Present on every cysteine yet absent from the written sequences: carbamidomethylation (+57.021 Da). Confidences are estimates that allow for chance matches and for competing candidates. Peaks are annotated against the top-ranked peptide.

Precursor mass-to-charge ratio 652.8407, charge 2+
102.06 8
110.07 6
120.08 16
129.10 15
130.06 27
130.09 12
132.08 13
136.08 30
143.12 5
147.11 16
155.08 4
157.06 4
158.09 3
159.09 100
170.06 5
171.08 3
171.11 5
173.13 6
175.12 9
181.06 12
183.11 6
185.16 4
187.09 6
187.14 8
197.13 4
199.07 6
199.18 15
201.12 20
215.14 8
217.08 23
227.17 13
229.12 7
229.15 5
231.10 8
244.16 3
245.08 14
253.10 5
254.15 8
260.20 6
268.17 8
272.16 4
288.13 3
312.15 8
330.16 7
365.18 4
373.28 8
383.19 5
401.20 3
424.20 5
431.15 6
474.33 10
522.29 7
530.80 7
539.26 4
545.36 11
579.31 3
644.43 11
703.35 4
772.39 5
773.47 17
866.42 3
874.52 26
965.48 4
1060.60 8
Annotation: imm E = 102.06 | y1-H2O = 129.10 | y1-NH3 = 130.09 | int(VA-CO) = 143.12 | y1 = 147.11 | imm W = 159.09 | int(VA) = 171.11 | int(TL-CO) = 187.14 | int(TL-H2O) = 197.13 | int(LI-CO) = 199.18 | int(EV-CO) = 201.12 | int(TL) = 215.14 | a2 = 217.08 | int(LI) = 227.17 | int(EV) = 229.12 | int(TE) = 231.10 | b2 = 245.08 | int(VAT-H2O) = 254.15 | y2 = 260.20 | int(VAT) = 272.16 | int(WT) = 288.13 | int(TEV-H2O) = 312.15 | int(TEV) = 330.16 | y3 = 373.28 | int(TEVA) = 401.20 | b3 = 431.15 | y4 = 474.33 | y9-NH3^2 = 522.29 | y9^2 = 530.80 | y5 = 545.36 | y6 = 644.43 | y7 = 773.47 | y8 = 874.52 | y9 = 1060.60
What it could be: {"DEWTEVATLIK": "99%"}
PTMs: none
Bond coverage: 9 of 10
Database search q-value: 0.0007
Protein's organism: Brugia malayi

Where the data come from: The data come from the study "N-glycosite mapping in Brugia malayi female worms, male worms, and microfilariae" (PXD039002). Material from Brugia malayi was analysed. Sample conditions: material: microfilariae; time: microfilariae; treatment: PNGase F deglycosylation in 18O water; extract: total tryptic peptides (no enrichment). Protein digestion was performed with trypsin. Mass spectrometer: Q Exactive. Fragmentation method: HCD.